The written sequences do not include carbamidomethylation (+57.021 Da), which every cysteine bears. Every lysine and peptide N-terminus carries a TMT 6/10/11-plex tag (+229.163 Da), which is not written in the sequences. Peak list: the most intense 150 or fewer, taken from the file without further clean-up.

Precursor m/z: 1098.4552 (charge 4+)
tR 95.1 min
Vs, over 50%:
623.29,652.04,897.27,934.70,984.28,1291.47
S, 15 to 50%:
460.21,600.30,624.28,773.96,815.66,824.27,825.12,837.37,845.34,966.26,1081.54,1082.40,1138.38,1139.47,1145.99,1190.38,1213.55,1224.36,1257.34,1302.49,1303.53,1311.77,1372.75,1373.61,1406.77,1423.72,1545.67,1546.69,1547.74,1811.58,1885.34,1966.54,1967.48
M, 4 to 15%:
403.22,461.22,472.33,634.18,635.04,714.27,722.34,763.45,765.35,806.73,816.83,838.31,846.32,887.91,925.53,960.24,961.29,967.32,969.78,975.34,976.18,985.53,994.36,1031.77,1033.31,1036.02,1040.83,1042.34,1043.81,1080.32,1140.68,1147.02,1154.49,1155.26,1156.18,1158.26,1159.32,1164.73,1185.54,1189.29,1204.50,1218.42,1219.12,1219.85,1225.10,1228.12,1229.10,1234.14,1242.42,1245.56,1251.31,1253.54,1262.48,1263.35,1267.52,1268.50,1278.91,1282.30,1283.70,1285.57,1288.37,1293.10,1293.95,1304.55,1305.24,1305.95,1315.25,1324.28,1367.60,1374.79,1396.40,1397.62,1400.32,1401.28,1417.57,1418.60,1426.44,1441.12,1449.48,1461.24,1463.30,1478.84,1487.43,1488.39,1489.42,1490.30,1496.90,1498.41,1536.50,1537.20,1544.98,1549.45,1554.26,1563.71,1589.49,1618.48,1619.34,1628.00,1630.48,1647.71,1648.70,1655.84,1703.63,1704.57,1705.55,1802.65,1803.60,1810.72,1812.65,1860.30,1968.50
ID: EIQNMDDNIDETYGVNVQFES[+79.9663]DEEEGDEDVYGEVR 99%
Formula: C177[13C]4H270N44[15N]O78PS; Cleavages seen: 21 of 34; Species: Homo sapiens; Neutral mass: 4389.792 Da; Order not fixed by the main ion series: E1-I2, D6-I9, V15-N16, V17-Q18, E20-E24, D27-E28, E33-R35
Fragment annotation: y(3) 403.22; y(4) 460.21; y(4) isotope 461.22; b(2) 472.33; b(3) 600.30; y(5) 623.29; y(5) isotope 624.28; b(9)++ 652.04; b(4) 714.27; y(6) 722.34; b(11)++ 773.96; y(7) 837.37; y(7) isotope 838.31; b(5) 845.34; b(5) isotope 846.32; y(17)++ 1042.34; y(9) 1081.54; y(9) isotope 1082.40; y(10) 1138.38; y(10) isotope 1139.47; b(18)++ 1154.49; y(19)++ 1156.18; b(19)++ 1228.12; y(21)++ 1262.48; y(11) 1267.52; y(11) isotope 1268.50; b(9)-NH3 1285.57; y(22)++ 1291.47; b(9) 1302.49; b(9) isotope 1303.53; y(23)++ 1372.75; b(10) 1417.57; y(26)++ 1544.98; b(12) 1647.71; b(12) isotope 1648.70; b(13) 1810.72; b(13) isotope 1811.58; b(31)++ 1966.54

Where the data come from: Organism of origin: Homo sapiens. For digestion, trypsin was used. Spectra were acquired by CID fragmentation; the instrument was Orbitrap Fusion Lumos. MS2 resolution: low (0.5 m/z tolerance).